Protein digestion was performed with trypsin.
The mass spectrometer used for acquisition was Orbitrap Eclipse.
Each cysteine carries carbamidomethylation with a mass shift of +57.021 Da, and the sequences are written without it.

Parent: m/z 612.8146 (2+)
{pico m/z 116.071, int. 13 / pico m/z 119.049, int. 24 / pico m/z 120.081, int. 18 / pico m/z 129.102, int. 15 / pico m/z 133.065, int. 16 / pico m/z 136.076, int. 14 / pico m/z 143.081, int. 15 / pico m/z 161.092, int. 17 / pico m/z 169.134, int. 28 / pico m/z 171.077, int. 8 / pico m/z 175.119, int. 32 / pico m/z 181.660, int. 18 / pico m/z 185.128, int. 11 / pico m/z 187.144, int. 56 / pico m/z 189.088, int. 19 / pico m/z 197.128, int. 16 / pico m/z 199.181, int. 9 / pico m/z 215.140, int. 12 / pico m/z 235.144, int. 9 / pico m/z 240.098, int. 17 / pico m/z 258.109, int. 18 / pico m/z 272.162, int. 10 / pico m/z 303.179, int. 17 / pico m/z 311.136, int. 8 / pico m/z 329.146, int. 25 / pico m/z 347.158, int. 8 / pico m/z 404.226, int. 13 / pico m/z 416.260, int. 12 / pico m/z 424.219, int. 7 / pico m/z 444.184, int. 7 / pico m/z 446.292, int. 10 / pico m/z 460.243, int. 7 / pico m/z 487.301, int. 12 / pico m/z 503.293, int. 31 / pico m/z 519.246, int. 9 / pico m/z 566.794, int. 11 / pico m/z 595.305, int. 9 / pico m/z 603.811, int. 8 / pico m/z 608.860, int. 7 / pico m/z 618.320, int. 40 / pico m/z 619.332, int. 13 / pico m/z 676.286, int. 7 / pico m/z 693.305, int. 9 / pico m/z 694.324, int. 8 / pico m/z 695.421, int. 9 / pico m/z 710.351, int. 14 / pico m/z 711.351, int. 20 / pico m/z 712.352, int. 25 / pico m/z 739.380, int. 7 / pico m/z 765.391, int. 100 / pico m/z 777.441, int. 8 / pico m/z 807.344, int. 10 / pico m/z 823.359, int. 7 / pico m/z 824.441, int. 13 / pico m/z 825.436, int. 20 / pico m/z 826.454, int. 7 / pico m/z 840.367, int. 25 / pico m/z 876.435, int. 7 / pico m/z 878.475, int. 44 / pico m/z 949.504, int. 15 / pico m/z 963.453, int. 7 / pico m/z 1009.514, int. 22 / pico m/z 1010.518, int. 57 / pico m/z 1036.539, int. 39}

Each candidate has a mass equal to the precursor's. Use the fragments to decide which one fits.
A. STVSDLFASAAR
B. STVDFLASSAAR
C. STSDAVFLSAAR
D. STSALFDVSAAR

Option D: STSALFDVSAAR. Per candidate, the matched b and y ions number 4 for A, 4 for B, 5 for C and 11 for D.

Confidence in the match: firm
Peaks accounted for: 175.119 is y(1); 404.226 is y(4); 503.293 is y(5); 618.320 is y(6); 765.391 is y(7); 878.475 is y(8); 949.504 is y(9); 1036.539 is y(10); 189.088 is b(2); 347.158 is b(4); 460.243 is b(5); 171.077 is b(2)-H2O; 258.109 is b(3)-H2O; 329.146 is b(4)-H2O; 161.092 is a(2); 603.811 is precursor-H2O 2+; 272.162 is int SAL; 120.081 is imm. F